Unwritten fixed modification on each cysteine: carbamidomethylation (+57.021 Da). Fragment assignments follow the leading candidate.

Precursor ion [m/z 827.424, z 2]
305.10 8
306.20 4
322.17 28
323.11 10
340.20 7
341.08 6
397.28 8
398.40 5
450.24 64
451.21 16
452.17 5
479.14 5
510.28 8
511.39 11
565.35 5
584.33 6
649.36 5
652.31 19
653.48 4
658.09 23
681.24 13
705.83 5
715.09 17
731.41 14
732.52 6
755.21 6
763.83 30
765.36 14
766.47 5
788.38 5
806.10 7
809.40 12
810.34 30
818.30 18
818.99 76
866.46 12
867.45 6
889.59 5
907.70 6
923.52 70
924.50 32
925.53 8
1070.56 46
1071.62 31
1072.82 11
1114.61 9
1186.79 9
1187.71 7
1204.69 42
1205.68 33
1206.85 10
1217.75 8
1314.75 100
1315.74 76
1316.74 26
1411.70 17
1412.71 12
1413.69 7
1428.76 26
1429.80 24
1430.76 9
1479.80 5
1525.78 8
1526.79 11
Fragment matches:
mz,ion
322.17,b3-H2O
340.20,b3
450.24,y3
451.21,y3 isotope
565.35,y4
584.33,b5
652.31,y5
653.48,y5 isotope
658.09,y11^2
705.83,y12-H2O^2
715.09,y12^2
731.41,b6
732.52,b6 isotope
763.83,y13^2
765.36,y6
766.47,y6 isotope
788.38,b7
818.30,precursor-H2O^2
866.46,y7
867.45,y7 isotope
889.59,b8
923.52,y8
924.50,y8 isotope
1070.56,y9
1071.62,y9 isotope
1204.69,b11
1205.68,b11 isotope
1217.75,y10
1314.75,y11
1315.74,y11 isotope
1411.70,y12-NH3
1412.71,y12-NH3 isotope
1428.76,y12
1429.80,y12 isotope
1479.80,b13
1525.78,y13
Leading candidate: KPNPFFGTLSDFQR
P(correct): 99%
Other contenders: none
Formula: C77H112N20O21
Calculated monoisotopic mass: 1652.8311 Da
Observed mass: 1652.833 Da
Order taken from the database: F12-Q13

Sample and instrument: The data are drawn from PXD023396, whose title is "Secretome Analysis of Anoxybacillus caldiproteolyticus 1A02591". Sample from Thermaerobacillus caldiproteolyticus. Culture supernatant after 12 h at 55°C in casein medium; proteins precipitated with TCA/acetone, denatured in guanidine-HCl, reduced, alkylated, trypsin digested, ZipTip C18 desalted; LC-MS/MS on LTQ Orbitrap Elite. Proteolytic enzyme: trypsin. Measured on LTQ Orbitrap Elite (CID). Fragment m/z values are accurate only to about 0.5.